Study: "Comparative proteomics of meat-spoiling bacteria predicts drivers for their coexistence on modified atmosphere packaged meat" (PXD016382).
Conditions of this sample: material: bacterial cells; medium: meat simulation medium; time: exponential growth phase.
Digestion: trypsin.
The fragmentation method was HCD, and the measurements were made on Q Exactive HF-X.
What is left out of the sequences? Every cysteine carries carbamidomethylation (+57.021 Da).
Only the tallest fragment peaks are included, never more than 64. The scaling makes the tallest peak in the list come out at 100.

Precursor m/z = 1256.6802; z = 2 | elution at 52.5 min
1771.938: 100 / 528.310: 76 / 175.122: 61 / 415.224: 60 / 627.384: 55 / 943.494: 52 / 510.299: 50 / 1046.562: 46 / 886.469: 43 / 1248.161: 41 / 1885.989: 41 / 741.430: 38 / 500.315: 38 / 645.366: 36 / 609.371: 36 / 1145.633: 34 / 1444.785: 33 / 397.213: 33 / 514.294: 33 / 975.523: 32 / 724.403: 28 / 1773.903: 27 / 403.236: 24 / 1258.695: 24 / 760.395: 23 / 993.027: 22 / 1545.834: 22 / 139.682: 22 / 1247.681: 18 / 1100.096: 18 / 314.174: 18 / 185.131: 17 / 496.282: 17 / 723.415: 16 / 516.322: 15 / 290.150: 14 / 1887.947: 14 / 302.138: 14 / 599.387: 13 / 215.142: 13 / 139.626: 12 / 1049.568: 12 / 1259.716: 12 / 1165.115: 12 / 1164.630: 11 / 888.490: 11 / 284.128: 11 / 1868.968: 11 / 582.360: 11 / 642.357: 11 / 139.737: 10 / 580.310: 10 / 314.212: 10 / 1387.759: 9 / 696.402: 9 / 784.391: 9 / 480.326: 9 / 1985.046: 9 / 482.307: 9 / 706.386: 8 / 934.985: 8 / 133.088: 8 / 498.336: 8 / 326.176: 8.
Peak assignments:
175.122  y1
185.131  b2
215.142  internal TL
284.128  internal AET-H2O
290.150  y2
302.138  internal AET
314.174  b3
314.212  internal TLV
397.213  b4-H2O
403.236  y3
415.224  b4
500.315  a5
510.299  b5-H2O
516.322  y4
528.310  b5
599.387  a6
609.371  b6-H2O
627.384  b6
645.366  y5
723.415  b7-H2O
724.403  b7-NH3
741.430  b7
760.395  y6
886.469  y16^2+
888.490  y7
934.985  y17-NH3^2+
943.494  y17^2+
975.523  y8
993.027  y18^2+
1046.562  y9
1049.568  y19^2+
1100.096  y20^2+
1145.633  y10
1247.681  p-H2O^2+
1248.161  p-NH3^2+
1387.759  y12
1444.785  y13
1545.834  y14
1771.938  y16
1885.989  y17
1985.046  y18
Best candidate: LAETLVNPETGEIVASKDEILDR
Estimated probability: 0.99
Precursor error: +15.5 ppm; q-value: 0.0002; Order not shown by the fragments: L1-A2, P8-E9, E12-I13